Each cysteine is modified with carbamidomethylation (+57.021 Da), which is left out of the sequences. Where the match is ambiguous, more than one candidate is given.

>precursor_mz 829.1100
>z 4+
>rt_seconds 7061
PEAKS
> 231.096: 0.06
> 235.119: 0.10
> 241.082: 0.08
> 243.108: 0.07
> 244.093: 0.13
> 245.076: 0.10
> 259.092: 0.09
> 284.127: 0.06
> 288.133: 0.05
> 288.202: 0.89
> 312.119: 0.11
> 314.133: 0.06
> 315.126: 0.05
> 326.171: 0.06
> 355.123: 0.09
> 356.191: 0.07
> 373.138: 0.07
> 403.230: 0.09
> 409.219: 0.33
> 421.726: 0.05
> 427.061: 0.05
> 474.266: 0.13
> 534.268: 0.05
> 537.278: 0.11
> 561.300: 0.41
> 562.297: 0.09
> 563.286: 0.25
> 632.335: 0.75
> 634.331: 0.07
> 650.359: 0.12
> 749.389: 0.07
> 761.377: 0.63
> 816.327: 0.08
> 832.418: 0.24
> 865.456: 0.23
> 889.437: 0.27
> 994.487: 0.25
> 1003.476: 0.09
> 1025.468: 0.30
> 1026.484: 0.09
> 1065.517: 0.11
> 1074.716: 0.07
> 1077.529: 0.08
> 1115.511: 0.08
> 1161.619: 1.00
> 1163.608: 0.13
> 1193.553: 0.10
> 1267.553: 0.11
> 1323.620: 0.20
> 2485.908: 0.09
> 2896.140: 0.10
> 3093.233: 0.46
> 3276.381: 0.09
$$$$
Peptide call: TAMSTPHVAEPAENEQDEQDENGAEASADLR via the M+1 peak
Probability: 0.80
Precursor neutral mass: 3312.411 Da (M+1 peak)
Fragment ions:
235.119,int PH
243.108,int NGA
244.093,int EN
245.076,int DE
288.202,y2
403.230,y3
474.266,y4
534.268,int PHVAE
561.300,y5
632.335,y6
761.377,y7
832.418,y8
889.437,y9
1003.476,y10
1025.468,b10
1193.553,b12

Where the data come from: Biological source: Homo sapiens. Experimental condition: method: SILAC spike-in standard, Q Exactive LC-MS/MS. The sample was digested using trypsin. Note that fragmentation was by HCD.